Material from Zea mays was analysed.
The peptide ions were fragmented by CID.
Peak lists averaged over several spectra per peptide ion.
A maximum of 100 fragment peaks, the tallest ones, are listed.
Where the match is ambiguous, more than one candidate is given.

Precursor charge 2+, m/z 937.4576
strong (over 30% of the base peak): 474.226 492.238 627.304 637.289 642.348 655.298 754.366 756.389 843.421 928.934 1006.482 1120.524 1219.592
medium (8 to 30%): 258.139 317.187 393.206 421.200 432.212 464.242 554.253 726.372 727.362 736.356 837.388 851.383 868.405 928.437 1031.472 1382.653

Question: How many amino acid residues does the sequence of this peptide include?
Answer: Peptide length = 17 residues.

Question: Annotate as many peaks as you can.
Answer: 317.187 is y3 +AAR, 432.212 is y4 +D, 642.348 is y6 +PL, 756.389 is y7 +N, 843.421 is y8 +S, 1006.482 is y9 +Y, 1120.524 is y10 +N, 1219.592 is y11 +V, 1382.653 is y12 +Y, 837.388 is y15++ +GYA, 258.139 is b3 +SLG, 421.200 is b4 +Y, 492.238 is b5 +A, 655.298 is b6 +Y, 754.366 is b7 +V, 868.405 is b8 +N, 1031.472 is b9 +Y, 474.226 is b5-H2O, 637.289 is b6-H2O, 736.356 is b7-H2O, 851.383 is b8-NH3, 393.206 is a4, 464.242 is a5, 627.304 is a6, 726.372 is a7, 928.437 is prec-H2O++, 928.934 is prec-NH3++

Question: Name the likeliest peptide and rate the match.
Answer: SLGYAYVNYSNPLDAAR
Chance of being right: 0.99
Other possibilities: none

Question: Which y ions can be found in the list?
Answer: y3, y4, y6, y7, y8, y9, y10, y11, y12 and y15.

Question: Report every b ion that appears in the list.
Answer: b3, b4, b5, b6, b7, b8 and b9.

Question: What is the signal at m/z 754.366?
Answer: m/z 754.366 is due to b7, that is, the first 7 residues (SLGYAYV), charge 1+.